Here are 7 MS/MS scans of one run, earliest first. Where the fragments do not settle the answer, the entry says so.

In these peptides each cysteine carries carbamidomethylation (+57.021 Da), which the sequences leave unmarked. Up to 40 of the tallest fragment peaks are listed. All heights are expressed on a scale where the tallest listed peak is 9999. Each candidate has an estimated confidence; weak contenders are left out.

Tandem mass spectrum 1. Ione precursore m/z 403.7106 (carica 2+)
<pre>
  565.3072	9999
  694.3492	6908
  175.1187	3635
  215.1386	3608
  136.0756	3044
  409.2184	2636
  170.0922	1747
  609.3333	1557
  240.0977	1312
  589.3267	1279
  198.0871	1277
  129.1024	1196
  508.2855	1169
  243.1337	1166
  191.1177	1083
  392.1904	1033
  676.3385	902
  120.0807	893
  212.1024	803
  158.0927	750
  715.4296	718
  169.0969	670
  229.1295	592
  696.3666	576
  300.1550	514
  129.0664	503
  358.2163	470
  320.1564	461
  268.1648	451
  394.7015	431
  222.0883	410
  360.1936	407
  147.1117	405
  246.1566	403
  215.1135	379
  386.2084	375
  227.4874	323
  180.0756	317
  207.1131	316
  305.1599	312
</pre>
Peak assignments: y1 = 175.1187 | y3 = 409.2184 | y4 = 508.2855 | y5 = 609.3333 | b2 = 198.0871 | y1-NH3 = 158.0927 | y2-NH3 = 305.1599 | y3-NH3 = 392.1904 | b2-H2O = 180.0756 | a2 = 170.0922 | precursor-H2O²⁺ = 394.7015 | immonium F = 120.0807
Hits:
#1 QS(-h2o)TVSFR	0.65
#2 other	0.35

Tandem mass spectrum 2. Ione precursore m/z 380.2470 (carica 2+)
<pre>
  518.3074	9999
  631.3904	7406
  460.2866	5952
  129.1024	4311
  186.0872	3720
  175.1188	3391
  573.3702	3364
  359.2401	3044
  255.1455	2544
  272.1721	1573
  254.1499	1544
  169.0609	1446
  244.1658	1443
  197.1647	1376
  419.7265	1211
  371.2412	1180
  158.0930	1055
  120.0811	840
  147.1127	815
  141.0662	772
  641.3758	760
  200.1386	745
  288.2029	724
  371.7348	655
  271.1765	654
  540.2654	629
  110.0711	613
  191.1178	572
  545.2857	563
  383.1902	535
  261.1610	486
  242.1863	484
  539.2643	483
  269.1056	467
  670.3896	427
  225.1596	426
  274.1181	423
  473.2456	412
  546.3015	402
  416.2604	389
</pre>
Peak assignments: y1 = 175.1188 | y2 = 288.2029 | y3 = 359.2401 | y1-NH3 = 158.0930 | y2-NH3 = 271.1765 | precursor-NH3²⁺ = 371.2412
Hits:
#1 KTAVALR at M+1	0.25
#2 SAIKALR at M+1	0.15
#3 ALSKALR at M+1	0.10
#4 other	0.50
More than one sequence is compatible with the scan.

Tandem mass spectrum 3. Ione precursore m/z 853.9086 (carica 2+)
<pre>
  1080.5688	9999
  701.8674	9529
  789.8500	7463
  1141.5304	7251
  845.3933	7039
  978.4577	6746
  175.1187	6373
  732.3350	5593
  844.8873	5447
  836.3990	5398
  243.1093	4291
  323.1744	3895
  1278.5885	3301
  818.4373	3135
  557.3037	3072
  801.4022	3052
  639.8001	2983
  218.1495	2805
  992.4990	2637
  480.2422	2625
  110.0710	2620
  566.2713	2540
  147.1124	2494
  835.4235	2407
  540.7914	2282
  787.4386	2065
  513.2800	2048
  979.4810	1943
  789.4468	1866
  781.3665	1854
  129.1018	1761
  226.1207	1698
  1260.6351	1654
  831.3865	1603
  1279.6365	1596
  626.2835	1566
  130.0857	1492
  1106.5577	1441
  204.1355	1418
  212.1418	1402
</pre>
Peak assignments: y1 = 175.1187 | y8 = 818.4373 | y9 = 978.4577 | y10 = 1141.5304 | y11 = 1278.5885 | y11²⁺ = 639.8001 | y13²⁺ = 732.3350 | y14²⁺ = 789.8500 | b5 = 566.2713 | y8-NH3 = 801.4022 | b2-H2O = 226.1207 | precursor-H2O²⁺ = 844.8873 | precursor-NH3²⁺ = 845.3933 | immonium H = 110.0710
Hits:
#1 KN(deam)GQHYCGASLISDR	0.90
Calculated mass: 1705.7842 Da; Matched intensity: 46%; Order taken from the database: G3-Q4, G8-D14

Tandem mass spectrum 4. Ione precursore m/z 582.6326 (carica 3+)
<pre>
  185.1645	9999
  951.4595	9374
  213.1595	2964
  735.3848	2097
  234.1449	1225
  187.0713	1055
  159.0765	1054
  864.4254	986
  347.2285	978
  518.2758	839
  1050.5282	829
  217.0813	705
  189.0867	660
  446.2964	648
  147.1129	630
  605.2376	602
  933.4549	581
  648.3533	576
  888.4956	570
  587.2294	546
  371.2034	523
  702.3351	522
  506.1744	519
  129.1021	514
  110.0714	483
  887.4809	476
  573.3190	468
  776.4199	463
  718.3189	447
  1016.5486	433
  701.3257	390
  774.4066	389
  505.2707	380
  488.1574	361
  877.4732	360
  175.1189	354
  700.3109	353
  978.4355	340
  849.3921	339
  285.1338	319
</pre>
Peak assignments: y1 = 175.1189 | y4 = 505.2707 | y7 = 776.4199 | y8 = 877.4732 | b9-H2O = 951.4595 | immonium H = 110.0714
Hits:
#1 AHQTSETITGTITQTR at M+1	0.65
#2 other	0.35

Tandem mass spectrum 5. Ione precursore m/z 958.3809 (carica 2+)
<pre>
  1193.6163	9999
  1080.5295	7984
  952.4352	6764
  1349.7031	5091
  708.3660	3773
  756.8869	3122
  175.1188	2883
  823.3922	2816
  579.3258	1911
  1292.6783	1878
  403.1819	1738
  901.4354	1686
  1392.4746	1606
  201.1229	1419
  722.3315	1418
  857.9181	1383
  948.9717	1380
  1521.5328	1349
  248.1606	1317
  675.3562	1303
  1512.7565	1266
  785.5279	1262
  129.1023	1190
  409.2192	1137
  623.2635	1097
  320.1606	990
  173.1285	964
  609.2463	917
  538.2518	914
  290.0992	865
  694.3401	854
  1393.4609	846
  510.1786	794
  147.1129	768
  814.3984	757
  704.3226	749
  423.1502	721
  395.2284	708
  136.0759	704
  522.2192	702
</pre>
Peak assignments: y1 = 147.1129 | y2 = 248.1606 | y3 = 395.2284 | b15 = 1521.5328 | y1-H2O = 129.1023 | y11-H2O²⁺ = 623.2635 | immonium Y = 136.0759
Hits:
#1 GGGGYTCQSGSGWDEFTK, carrying a sodium ion in place of a proton (+21.982 Da) at an undetermined site	0.40
#2 other	0.60

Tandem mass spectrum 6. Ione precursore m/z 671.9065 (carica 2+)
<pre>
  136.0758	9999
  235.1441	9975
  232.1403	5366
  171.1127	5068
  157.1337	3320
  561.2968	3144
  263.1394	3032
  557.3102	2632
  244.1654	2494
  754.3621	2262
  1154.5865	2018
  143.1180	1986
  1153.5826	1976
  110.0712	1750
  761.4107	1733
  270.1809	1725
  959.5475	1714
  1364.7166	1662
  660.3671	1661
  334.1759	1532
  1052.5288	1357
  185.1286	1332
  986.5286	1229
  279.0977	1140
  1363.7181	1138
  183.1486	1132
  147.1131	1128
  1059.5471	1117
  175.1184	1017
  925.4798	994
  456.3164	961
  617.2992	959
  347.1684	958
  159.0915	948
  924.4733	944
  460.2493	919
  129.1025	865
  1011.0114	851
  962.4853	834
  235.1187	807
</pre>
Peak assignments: y1 = 147.1131 | y11 = 959.5475 | b2 = 171.1127 | b3 = 270.1809 | y1-H2O = 129.1025 | a2 = 143.1180
Hits:
#1 VAVIGAGVSGLASLK at M+1	0.65
#2 other	0.35

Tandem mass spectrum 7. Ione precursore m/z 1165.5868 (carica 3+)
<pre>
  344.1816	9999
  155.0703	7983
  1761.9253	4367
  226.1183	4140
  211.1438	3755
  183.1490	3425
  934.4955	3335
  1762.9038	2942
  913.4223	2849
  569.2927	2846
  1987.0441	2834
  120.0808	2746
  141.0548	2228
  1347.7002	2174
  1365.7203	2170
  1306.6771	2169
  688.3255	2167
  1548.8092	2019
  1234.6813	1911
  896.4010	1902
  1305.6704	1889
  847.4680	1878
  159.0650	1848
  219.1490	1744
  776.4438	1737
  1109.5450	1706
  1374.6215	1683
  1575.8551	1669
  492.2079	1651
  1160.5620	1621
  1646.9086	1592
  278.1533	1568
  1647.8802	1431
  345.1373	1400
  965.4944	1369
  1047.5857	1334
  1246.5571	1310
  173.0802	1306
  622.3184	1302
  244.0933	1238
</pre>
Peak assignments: y2 = 278.1533 | y7 = 776.4438 | y8 = 847.4680 | y9 = 934.4955 | y10 = 1047.5857 | y12 = 1305.6704 | y15 = 1548.8092 | y16 = 1647.8802 | b8 = 913.4223 | b10 = 1109.5450 | b8-NH3 = 896.4010 | int. TQD = 345.1373 | int. FTQD = 492.2079 | int. PVFTQD = 688.3255 | immonium F = 120.0808 | y12 isotope = 1306.6771
Hits:
#1 VLDINDNEPVFTQDVFVGSVEELSAANTLVMK at M+1	0.90
Calculated mass: 3492.7334 Da; Matched intensity: 32%; Order taken from the database: V1-E8, P9-V10, F11-F16, G18-V20, A26-V30, M31-K32

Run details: Sample species: Bos taurus. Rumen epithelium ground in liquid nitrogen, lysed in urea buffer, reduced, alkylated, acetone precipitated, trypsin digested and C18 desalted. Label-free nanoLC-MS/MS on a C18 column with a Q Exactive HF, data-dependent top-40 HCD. Sample details: strain: Holstein; material: rumen epithelium. The peptides come from proteins digested with trypsin. Setup: Q Exactive HF, HCD.